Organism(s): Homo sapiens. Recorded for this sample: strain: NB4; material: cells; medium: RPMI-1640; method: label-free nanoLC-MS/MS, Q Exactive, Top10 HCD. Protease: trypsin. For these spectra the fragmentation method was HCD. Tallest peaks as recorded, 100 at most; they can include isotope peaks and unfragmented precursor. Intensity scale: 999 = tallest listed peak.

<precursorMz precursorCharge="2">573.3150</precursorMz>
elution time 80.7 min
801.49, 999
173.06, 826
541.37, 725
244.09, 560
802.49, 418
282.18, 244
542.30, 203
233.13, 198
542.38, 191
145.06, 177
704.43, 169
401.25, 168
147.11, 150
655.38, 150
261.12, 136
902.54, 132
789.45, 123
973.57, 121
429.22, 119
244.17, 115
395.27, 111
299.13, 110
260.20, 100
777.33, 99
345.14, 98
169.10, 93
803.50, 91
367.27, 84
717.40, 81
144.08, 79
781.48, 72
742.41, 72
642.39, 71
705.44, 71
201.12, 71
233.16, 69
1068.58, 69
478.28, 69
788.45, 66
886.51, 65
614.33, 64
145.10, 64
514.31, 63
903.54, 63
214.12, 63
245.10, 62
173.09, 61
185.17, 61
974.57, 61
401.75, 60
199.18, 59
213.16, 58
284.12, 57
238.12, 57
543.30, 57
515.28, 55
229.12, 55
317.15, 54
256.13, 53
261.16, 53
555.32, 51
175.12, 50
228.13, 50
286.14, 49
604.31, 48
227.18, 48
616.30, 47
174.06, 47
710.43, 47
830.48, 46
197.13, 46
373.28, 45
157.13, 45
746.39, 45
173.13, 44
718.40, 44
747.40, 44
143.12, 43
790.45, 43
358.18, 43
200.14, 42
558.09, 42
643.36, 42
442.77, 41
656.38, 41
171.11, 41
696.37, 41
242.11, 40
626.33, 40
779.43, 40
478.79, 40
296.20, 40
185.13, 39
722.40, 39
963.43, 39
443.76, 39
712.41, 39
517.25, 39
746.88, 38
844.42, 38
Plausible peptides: {"[Carbamyl]-EATPYPALIK": "99%"}
Molecular formula: C53H84N12O16 | Calculated mass: 1144.6128 Da | Explained intensity: 69% | Bond coverage: 8 of 9 | Source protein: Insulin-degrading enzyme (IDE, P14735) | Organism: Homo sapiens
Interpreted peaks:
145.06 → a1
145.10 → internal AT-CO
147.11 → y1
157.13 → internal AL-CO
169.10 → internal PA
173.06 → b1
173.09 → internal AT
174.06 → b1 iso1
185.13 → internal AL
199.18 → internal LI-CO
227.18 → internal LI
233.13 → internal PY-CO
244.09 → b2
245.10 → b2 iso1
260.20 → y2
261.12 → internal PY
282.18 → internal PAL
317.15 → a3
345.14 → b3
358.18 → internal PYP
373.28 → y3
395.27 → internal PALI
401.25 → y7++
401.75 → y7++ iso1
429.22 → internal PYPA
442.77 → y8-H2O++
478.28 → y9-H2O++
478.79 → y9-H2O++ iso1
541.37 → y5
542.30 → internal PYPAL
542.38 → y5 iso1
543.30 → internal PYPAL iso1
655.38 → internal PYPALI
656.38 → internal PYPALI iso1
704.43 → y6
705.44 → y6 iso1
801.49 → y7
802.49 → y7 iso1
803.50 → y7 iso2
902.54 → y8
903.54 → y8 iso1
973.57 → y9
974.57 → y9 iso1